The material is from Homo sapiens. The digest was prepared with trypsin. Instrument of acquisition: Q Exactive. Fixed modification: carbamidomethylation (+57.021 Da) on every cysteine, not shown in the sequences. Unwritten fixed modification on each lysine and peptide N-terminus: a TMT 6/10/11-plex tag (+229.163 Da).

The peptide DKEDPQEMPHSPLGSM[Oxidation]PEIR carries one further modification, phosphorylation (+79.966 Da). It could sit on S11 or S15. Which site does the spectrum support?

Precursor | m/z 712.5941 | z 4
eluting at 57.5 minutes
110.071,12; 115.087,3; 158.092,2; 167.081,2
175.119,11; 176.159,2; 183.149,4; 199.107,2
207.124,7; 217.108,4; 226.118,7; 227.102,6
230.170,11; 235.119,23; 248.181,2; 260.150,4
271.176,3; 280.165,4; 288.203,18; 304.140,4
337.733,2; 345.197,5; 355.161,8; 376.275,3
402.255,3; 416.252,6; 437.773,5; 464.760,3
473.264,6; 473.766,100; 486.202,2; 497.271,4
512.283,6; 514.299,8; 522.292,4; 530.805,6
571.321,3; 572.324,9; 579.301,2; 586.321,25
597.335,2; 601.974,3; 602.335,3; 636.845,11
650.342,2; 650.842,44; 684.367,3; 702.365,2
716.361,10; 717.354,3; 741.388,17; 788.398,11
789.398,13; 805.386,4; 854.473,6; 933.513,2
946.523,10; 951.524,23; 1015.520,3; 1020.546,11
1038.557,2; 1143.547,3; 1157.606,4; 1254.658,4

S11 accounts for y7 at 805.386 and y9 at 1015.520, which S15 cannot do. S11 carries the modification: DKEDPQEMPHS[Phospho]PLGSM[Oxidation]PEIR.

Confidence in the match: 98%
Matched peaks: 175.12 y1, 288.20 y2, 514.30 y4, 805.39 y7, 1015.52 y9, 345.20 b1, 416.25 b3 2+, 946.52 b4, 473.77 b4 2+, 522.29 b5 2+, 586.32 b6 2+, 650.84 b7 2+, 716.36 b8 2+, 158.09 y1-NH3, 271.18 y2-NH3, 497.27 y4-NH3, 597.34 y5-CH4SO, 684.37 y6-CH4SO, 741.39 y7-CH4SO, 854.47 y8-CH4SO, 951.52 y9-CH4SO, 464.76 b4-H2O 2+, 199.11 int. PE-CO, 207.12 int. PH-CO, 226.12 int. PQ, 227.10 int. PE, 235.12 int. PH, 355.16 int. PQE, 486.20 int. PQEM, 602.34 int. KED, 110.07 immonium H, 230.17 whole tag